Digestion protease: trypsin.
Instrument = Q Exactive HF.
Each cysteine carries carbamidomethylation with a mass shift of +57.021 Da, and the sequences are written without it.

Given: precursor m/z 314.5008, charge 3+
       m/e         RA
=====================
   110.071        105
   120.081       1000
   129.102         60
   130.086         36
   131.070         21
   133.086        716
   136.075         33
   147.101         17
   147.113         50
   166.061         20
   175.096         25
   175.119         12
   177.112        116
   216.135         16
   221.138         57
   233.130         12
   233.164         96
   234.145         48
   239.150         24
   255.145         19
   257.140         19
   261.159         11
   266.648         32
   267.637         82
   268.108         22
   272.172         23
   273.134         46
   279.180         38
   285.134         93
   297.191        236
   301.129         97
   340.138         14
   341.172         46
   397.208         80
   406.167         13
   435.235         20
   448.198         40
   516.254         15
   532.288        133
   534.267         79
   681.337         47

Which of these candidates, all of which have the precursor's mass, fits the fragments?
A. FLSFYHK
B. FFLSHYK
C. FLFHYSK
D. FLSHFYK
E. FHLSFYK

C: FLFHYSK.

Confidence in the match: 99%
Matched peaks: Imm-H at 110.071, Imm-F at 120.081, y1-H2O at 129.102, y1-NH3 at 130.086, Imm-Y at 136.075, y1 at 147.113, y2-H2O at 216.135, a2 at 233.164, y2 at 234.145, int FH-CO at 257.140, b2 at 261.159, y4++ at 267.637, int HY-CO at 273.134, int FH at 285.134, int HY at 301.129, y5++ at 341.172, y3 at 397.208, int FHY at 448.198, y4-H2O at 516.254, y4 at 534.267, y5 at 681.337